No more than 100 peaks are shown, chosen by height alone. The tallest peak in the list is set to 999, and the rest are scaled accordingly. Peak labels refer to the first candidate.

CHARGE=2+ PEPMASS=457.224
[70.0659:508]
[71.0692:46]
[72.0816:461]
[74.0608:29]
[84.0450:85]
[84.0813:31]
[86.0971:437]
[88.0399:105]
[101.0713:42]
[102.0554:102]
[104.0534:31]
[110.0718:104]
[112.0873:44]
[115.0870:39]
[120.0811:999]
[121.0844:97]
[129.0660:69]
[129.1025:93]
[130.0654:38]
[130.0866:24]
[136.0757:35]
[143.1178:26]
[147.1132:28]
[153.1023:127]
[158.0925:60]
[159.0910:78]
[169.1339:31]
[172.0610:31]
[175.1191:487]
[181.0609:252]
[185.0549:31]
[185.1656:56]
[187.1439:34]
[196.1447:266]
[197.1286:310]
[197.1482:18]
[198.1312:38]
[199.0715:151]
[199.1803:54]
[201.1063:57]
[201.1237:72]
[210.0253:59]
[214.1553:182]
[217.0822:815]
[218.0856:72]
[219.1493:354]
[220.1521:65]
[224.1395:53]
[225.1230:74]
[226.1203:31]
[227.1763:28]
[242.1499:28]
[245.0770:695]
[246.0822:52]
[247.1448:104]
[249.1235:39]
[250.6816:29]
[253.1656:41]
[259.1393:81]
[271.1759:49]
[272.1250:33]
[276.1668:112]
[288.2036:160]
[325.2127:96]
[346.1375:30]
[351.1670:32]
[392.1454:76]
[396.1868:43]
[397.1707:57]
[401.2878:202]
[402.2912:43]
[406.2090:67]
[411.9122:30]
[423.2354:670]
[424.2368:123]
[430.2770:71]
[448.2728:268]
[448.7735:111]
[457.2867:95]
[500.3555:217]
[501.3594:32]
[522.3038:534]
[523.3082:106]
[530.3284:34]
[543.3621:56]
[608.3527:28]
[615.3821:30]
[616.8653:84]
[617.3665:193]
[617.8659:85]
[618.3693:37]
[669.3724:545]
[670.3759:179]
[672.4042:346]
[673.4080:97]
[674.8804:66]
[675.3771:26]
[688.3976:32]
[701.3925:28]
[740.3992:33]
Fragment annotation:
| m/z | ion |
|---|---|
| 175.12 | y1 |
| 276.17 | y2 |
| 423.24 | y3 |
| 522.30 | y4 |
| 669.37 | y5 |
| 245.08 | b2 |
| 392.15 | b3 |
| 158.09 | y1-NH3 |
| 259.14 | y2-NH3 |
| 406.21 | y3-NH3 |
| 88.04 | a1 |
| 217.08 | a2 |
| 219.15 | int(FV-CO) |
| 247.14 | int(FV) |
| 249.12 | int(FT) |
| 72.08 | Imm-V |
| 74.06 | Imm-T |
| 84.05 | Imm-E-H2O |
| 102.06 | Imm-E |
| 112.09 | Imm-R-NH3 |
| 120.08 | Imm-F |
| 121.08 | Imm-F isotope |
| 218.09 | a2 isotope |
| 220.15 | int(FV-CO) isotope |
| 246.08 | b2 isotope |
| 424.24 | y3 isotope |
| 523.31 | y4 isotope |
| 670.38 | y5 isotope |
Assignment: DEFVFTR (confidence 99%)
Modifications: none
Elemental formula: C42H60N10O13
Theoretical neutral mass: 912.4341 Da
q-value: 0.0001
Taxon: Frankia alni
Observed mass: 912.433 Da
Stretches of unproven order: D1-E2

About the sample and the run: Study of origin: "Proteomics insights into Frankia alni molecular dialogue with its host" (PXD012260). Derived from Frankia alni ACN14a. Proteins briefly run into SDS-PAGE, excised as a single band, trypsin-digested; peptides analysed by nanoLC-MS/MS on a Q Exactive HF. Experimental condition: strain: ACN14a. Protease for the digest: trypsin.